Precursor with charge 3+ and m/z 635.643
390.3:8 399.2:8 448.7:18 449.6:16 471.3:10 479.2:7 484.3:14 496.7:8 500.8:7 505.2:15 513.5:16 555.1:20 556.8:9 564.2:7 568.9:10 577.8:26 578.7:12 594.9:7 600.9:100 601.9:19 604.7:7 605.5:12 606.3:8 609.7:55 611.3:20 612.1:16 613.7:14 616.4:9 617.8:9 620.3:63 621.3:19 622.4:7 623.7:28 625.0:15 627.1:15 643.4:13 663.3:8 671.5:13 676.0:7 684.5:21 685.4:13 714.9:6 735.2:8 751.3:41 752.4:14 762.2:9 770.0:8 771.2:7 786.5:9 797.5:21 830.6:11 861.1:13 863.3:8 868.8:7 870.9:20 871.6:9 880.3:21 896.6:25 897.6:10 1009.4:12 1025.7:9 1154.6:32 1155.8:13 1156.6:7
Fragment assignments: 390.3 = y4 | 448.7 = b9(2+) | 484.3 = b5 | 505.2 = y5 or y9(2+) | 513.5 = b10(2+) | 555.1 = y10(2+) or b6 | 577.8 = b11(2+) | 611.3 = y11(2+) | 620.3 = y6 | 621.3 = y6 M+1 | 643.4 = b12(2+) | 676.0 = y12(2+) | 684.5 = b7 | 751.3 = y7 | 752.4 = y7 M+1 | 797.5 = b8 | 830.6 = b16(2+) | 861.1 = y16(2+) | 863.3 = y8-NH3 | 880.3 = y8 | 896.6 = b9 or y17(2+) | 1009.4 = y9 | 1025.7 = b10 | 1154.6 = b11 | 1155.8 = b11 M+1
Putative IDs:
1. LAEGLAEIVEEMN[+0.9840]DGSVK - 98%
Modifications: deamidation on N13; Species: Eubacterium limosum; Measured neutral mass: 1903.907 Da

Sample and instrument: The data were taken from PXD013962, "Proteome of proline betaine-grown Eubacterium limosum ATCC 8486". The sample derives from Eubacterium limosum. Recorded for this sample: strain: ATCC 8486; material: cells; medium: defined medium with 50 mM proline betaine; treatment: growth substrate proline betaine. Protease: trypsin. The spectra were recorded on Orbitrap Fusion. Fragment masses are of low resolution, good to about 0.5 m/z.